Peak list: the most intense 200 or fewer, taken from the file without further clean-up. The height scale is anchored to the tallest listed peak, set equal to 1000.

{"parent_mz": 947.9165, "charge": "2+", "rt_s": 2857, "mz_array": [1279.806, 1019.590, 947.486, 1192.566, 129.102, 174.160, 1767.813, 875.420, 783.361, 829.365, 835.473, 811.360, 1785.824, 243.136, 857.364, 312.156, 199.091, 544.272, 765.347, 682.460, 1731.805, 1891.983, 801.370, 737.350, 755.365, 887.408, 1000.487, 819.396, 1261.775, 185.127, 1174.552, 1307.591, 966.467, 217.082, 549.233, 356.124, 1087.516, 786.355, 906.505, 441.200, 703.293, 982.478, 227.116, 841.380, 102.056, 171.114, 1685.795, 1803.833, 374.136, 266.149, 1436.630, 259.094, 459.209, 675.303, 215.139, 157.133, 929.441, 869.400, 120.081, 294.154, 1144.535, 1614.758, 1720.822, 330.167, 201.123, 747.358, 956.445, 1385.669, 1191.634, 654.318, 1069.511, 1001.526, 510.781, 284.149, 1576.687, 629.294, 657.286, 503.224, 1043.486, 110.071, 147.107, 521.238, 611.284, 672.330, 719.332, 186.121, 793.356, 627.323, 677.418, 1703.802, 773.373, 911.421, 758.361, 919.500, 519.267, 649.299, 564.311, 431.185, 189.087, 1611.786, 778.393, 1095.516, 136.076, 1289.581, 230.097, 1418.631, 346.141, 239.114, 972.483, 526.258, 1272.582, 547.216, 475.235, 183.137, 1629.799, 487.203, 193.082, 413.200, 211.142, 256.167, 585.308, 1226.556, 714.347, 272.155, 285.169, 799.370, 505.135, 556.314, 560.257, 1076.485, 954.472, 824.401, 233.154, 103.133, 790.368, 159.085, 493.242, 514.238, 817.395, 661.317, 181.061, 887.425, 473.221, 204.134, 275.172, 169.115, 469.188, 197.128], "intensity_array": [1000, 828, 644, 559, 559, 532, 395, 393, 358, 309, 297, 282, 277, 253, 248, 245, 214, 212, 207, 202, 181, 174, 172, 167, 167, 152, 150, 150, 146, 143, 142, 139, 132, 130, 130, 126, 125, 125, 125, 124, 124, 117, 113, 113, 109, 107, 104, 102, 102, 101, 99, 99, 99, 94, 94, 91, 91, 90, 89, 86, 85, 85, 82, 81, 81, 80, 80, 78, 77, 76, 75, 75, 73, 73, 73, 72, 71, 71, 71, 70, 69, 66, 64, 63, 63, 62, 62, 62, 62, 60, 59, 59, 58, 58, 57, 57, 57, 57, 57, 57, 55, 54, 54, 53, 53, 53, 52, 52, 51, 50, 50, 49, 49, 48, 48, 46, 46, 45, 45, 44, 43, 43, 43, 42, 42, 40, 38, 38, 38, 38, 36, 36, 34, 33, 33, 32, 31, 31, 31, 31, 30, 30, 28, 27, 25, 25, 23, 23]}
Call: ESLEEDPEFFQHTLSS (prob. 98%)
Mods: none; Formula: C83H119N19O32; Mass error: -4.4 ppm; Cleavages seen: 11 of 15; Precursor neutral mass: 1893.818 Da; Order taken from the database: E1-S2, H12-L14
Peaks accounted for: [(1192.57, "y10+"), (312.16, "b3-H2O+"), (544.27, "y5+"), (819.40, "y7+"), (1174.55, "y10-H2O+"), (1307.59, "y11+"), (966.47, "y8+"), (217.08, "b2+"), (441.20, "b4-H2O+"), (102.06, "a1+"), (1436.63, "y12+"), (459.21, "b4+"), (120.08, "Imm-F"), (330.17, "b3+"), (654.32, "y6-H2O+"), (110.07, "Imm-H"), (672.33, "y6+"), (189.09, "a2+"), (1095.52, "y9+"), (1289.58, "y11-H2O+"), (1418.63, "y12-H2O+"), (526.26, "y5-H2O+"), (193.08, "y2+")]

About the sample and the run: The enzyme used for digestion was trypsin.